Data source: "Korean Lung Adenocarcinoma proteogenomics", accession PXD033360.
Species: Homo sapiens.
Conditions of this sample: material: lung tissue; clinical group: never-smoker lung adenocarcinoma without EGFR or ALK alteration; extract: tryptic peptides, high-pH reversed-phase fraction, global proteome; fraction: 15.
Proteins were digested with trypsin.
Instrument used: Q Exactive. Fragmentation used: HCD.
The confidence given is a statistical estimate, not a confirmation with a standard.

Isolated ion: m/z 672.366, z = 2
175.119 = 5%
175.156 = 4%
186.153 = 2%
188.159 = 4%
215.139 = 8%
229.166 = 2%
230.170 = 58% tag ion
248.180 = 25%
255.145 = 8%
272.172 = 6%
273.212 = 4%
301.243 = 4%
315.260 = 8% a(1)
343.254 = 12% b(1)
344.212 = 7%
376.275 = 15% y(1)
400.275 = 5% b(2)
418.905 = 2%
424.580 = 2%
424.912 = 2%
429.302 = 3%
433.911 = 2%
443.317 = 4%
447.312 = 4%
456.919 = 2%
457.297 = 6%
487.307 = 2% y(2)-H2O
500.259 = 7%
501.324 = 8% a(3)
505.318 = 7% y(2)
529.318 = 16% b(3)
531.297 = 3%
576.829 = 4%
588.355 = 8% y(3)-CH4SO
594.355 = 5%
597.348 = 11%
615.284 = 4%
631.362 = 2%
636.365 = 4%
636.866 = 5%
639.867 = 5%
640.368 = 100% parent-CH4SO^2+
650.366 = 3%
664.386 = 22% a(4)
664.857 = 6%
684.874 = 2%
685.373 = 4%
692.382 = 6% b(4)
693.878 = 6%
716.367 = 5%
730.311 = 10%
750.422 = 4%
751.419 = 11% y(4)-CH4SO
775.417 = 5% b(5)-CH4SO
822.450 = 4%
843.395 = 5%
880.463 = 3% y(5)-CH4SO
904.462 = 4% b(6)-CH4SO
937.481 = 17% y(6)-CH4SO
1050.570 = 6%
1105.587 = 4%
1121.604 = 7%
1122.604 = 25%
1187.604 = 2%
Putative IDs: {"(tmt)-LGEYM(ox)EK(tmt)": 0.90}
PTMs: a TMT 6/10/11-plex tag on the N-terminus, oxidation on M5 and a TMT 6/10/11-plex tag on K7
Molecular formula: C54[13C]8H100N10[15N]2O18S
Monoisotopic mass: 1342.7208 Da
Explained intensity: 55%
Backbone bonds with an ion: 6 of 6
Source protein: Protein Niban 2 (NIBAN2, Q96TA1)
Species: Homo sapiens